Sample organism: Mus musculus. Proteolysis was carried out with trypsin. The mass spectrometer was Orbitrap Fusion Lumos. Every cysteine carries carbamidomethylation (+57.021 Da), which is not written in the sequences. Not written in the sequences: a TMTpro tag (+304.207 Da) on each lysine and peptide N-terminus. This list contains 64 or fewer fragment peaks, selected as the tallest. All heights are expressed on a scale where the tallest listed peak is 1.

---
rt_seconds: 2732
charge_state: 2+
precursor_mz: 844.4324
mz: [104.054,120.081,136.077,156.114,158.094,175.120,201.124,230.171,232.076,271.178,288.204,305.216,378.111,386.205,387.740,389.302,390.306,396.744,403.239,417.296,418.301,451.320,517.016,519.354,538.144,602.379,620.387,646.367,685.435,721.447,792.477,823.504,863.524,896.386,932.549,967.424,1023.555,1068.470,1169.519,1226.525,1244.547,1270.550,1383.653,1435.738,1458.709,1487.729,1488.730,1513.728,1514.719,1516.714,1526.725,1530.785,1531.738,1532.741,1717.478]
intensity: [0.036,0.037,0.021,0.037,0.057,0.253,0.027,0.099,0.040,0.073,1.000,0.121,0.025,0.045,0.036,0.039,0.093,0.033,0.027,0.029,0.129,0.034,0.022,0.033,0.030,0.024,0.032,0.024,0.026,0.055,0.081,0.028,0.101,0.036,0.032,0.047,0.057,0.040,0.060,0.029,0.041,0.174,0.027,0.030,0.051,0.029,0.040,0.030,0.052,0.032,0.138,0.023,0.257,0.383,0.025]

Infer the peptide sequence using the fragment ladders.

Precursor m/z 844.4324 at 2+ works out to 1686.850 Da neutral mass.

We read the y series from the C-terminus, starting from water plus a proton (19.018):
y1 175.120: +156.102 = R
y2 288.204: +113.084 = L/I
y ion 896.386: +608.182 = an unresolved gap
y ion 967.424: +71.038 = A
y ion 1068.470: +101.046 = T
y ion 1169.519: +101.049 = T
y ion 1270.550: +101.031 = T
The last y ion falls 417.31 short of MH+, which corresponds to L/I with the terminal +304.21

b series, read from the N-terminus, starting from a proton (1.007):
b1 418.301: +417.294 = L/I with the terminal +304.21
b2 519.354: +101.053 = T
b4 721.447: +202.093 = a gap that fits A + M, or T + T (order open)
b5 792.477: +71.030 = A
b6 863.524: +71.047 = A
b7 1023.555: +160.031 = C(+57.02)
b ion 1513.728: +490.173 = an unresolved gap
Remainder from the last b ion to MH+ minus water: 156.12 = R

b 1023.555 plus y 288.204 differs from the neutral mass plus two protons by 377.11 = an unresolved gap

What the steps support is LTTTAAC{377.11}LR; they leave the rest open. L is written for L/I.

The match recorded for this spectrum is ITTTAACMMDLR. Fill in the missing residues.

377.11: MMD, 377.108 by calculation
The whole peptide comes to 1686.843 Da, against 1686.850 measured.

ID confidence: almost certain
Annotated peaks: {"288.204": "y2+", "175.120": "y1+", "1270.550": "y11+", "418.301": "b1+", "305.216": "cleaved tag", "863.524": "b6+", "390.306": "a1+", "792.477": "b5+", "271.178": "y2-NH3+", "1169.519": "y10+", "158.094": "y1-NH3+", "1023.555": "b7+", "721.447": "b4+", "1514.719": "b11+ M+1", "967.424": "y8+", "386.205": "y3-NH3+", "1068.470": "y9+", "232.076": "int AC", "896.386": "y7+", "104.054": "imm(M)", "519.354": "b2+", "1513.728": "b11+", "602.379": "b3-H2O+"}